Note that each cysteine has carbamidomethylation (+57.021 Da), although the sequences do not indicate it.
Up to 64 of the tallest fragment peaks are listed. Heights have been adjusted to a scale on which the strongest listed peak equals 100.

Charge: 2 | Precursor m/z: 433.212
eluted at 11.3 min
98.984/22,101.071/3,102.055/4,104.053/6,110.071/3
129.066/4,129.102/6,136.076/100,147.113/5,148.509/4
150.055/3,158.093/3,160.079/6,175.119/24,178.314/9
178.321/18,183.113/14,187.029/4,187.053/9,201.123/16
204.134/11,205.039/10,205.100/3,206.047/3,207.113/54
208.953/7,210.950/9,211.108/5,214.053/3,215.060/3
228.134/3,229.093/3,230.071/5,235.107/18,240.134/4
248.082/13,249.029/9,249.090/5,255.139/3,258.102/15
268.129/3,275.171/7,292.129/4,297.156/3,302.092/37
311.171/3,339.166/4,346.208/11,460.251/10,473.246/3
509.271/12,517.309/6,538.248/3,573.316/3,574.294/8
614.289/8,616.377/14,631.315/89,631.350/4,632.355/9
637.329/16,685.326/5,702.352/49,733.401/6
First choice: YAGNGLDR
Confidence: 0.99
PTMs: none
Theoretical neutral mass: 864.4090 Da
Explained intensity: 50%
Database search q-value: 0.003
Assignments: 101.071 int AG-CO, 129.066 int AG, 136.076 imm. Y, 158.093 y(1)-NH3, 175.119 y(1), 207.113 a(2), 229.093 int GNG, 235.107 b(2), 292.129 b(3), 460.251 y(4), 574.294 y(5), 614.289 y(6)-NH3, 631.315 y(6), 685.326 y(7)-NH3, 702.352 y(7)

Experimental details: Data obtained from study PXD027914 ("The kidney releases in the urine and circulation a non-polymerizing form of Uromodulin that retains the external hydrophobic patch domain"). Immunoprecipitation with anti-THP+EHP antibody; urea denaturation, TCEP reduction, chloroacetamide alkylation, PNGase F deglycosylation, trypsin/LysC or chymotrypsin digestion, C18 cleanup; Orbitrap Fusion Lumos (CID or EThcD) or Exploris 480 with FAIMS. Recorded for this sample: organism: Homo sapiens; method: Orbitrap Fusion Lumos, trypsin digest, EThcD. enzyme=trypsin. Tandem mass spectra were obtained by HCD.